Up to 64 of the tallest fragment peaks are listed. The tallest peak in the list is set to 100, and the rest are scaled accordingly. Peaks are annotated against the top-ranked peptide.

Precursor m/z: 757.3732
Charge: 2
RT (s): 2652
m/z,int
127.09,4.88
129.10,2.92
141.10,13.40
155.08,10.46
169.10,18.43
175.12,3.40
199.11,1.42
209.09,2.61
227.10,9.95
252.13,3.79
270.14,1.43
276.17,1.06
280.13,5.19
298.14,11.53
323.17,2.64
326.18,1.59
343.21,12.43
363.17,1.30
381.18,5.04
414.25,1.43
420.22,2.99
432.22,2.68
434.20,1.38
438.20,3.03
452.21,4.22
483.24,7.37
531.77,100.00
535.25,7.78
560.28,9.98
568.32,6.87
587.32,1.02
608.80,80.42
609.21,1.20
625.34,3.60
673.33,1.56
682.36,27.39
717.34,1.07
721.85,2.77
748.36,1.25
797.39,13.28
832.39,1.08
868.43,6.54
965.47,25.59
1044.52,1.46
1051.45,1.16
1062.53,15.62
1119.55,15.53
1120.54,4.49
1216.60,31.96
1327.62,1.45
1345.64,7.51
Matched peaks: internal PG-28 at 127.09, a2 at 141.10, internal PG at 155.08, b2 at 169.10, y1 at 175.12, internal PE-28 at 199.11, internal PE-18 at 209.09, internal PE at 227.10, internal PGP at 252.13, a3 at 270.14, b3-18 at 280.13, b3 at 298.14, internal GPPA at 323.17, y3-17 at 326.18, y3 at 343.21, internal PEPG at 381.18, y4 at 414.25, internal PGPPA at 420.22, b5-18 at 434.20, internal PPADG at 438.20, b5 at 452.21, y11^2 at 483.24, y12^2 at 531.77, internal PGPPAD at 535.25, y13^2 at 560.28, y6 at 568.32, y14^2 at 608.80, y7 at 625.34, y15^2 at 673.33, y8 at 682.36, y16^2 at 721.85, precursor-18^2 at 748.36, y9 at 797.39, b9 at 832.39, y10 at 868.43, y11 at 965.47, y12-18 at 1044.52, y12 at 1062.53, y13 at 1119.55, y14 at 1216.60, y15 at 1345.64
Top candidate: APEPGPPADGGPGAPAR (secure, 99%)
Elemental formula: C65H100N20O22 | Calculated mass: 1512.7321 Da | Intensity explained: 96% | Bond coverage: 14 of 16 | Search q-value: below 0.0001 | From protein: Sorting nexin-18 (Snx18, Q91ZR2) | Protein's organism: Mus musculus | Observed mass: 1512.732 Da

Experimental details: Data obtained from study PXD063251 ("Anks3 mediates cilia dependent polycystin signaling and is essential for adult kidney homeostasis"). Species: Mus musculus. Sample details: strain: Pkd1 flox/flox; Pax8rtTA; TetOCre; material: primary kidney cell culture; extract: anti-Anks3 immunoprecipitate, 75 kDa gel band. The protein sample was treated with trypsin for digestion. MS used: Q Exactive Plus.